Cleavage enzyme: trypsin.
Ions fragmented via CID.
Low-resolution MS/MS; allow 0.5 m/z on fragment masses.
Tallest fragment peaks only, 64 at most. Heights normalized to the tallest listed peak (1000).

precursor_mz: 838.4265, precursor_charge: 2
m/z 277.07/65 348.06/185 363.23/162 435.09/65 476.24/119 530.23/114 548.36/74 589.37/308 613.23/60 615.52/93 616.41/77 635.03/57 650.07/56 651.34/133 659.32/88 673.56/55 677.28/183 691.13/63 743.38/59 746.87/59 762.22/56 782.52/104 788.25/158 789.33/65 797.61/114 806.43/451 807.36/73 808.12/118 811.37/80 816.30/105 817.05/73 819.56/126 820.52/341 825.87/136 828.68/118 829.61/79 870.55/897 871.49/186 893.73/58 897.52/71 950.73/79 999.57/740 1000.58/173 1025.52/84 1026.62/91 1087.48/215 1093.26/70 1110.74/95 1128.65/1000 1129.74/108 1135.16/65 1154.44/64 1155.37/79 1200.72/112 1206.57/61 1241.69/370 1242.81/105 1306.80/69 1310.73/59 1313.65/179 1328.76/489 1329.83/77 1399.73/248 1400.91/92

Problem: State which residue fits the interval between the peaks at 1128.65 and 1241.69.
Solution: The residue matching the gap of 113.04 is leucine or isoleucine (L/I), residue mass 113.08.

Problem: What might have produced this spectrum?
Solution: M[+15.9949]EASLEEPAILITDK
How sure: very strong

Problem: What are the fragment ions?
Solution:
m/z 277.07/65 [b2] 348.06/185 [b3] 363.23/162 [y3] 435.09/65 [b4] 476.24/119 [y4] 530.23/114 [b5-H2O] 548.36/74 [b5] 589.37/308 [y5] 613.23/60 [n/a] 615.52/93 [n/a] 616.41/77 [n/a] 635.03/57 [n/a] 650.07/56 [n/a] 651.34/133 [n/a] 659.32/88 [b6-H2O] 673.56/55 [n/a] 677.28/183 [b6] 691.13/63 [n/a] 743.38/59 [n/a] 746.87/59 [n/a] 762.22/56 [n/a] 782.52/104 [n/a] 788.25/158 [b7-H2O] 789.33/65 [n/a] 797.61/114 [n/a] 806.43/451 [b7] 807.36/73 [b7 M+1] 808.12/118 [n/a] 811.37/80 [n/a] 816.30/105 [n/a] 817.05/73 [n/a] 819.56/126 [n/a] 820.52/341 [n/a] 825.87/136 [n/a] 828.68/118 [n/a] 829.61/79 [n/a] 870.55/897 [y8] 871.49/186 [y8 M+1] 893.73/58 [n/a] 897.52/71 [n/a] 950.73/79 [n/a] 999.57/740 [y9] 1000.58/173 [y9 M+1] 1025.52/84 [n/a] 1026.62/91 [n/a] 1087.48/215 [b10] 1093.26/70 [n/a] 1110.74/95 [n/a] 1128.65/1000 [y10] 1129.74/108 [y10 M+1] 1135.16/65 [n/a] 1154.44/64 [n/a] 1155.37/79 [n/a] 1200.72/112 [b11] 1206.57/61 [n/a] 1241.69/370 [y11] 1242.81/105 [y11 M+1] 1306.80/69 [n/a] 1310.73/59 [y12-H2O] 1313.65/179 [b12] 1328.76/489 [y12] 1329.83/77 [y12 M+1] 1399.73/248 [y13] 1400.91/92 [y13 M+1]

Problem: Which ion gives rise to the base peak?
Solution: That's y10 at m/z 1128.65, in other words the last 10 residues (EEPAILITDK), charge 1+.

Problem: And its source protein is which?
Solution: Chaperonin GroEL (groEL, A0A1M5YVS5, Butyrivibrio fibrisolvens), residues 209 to 223.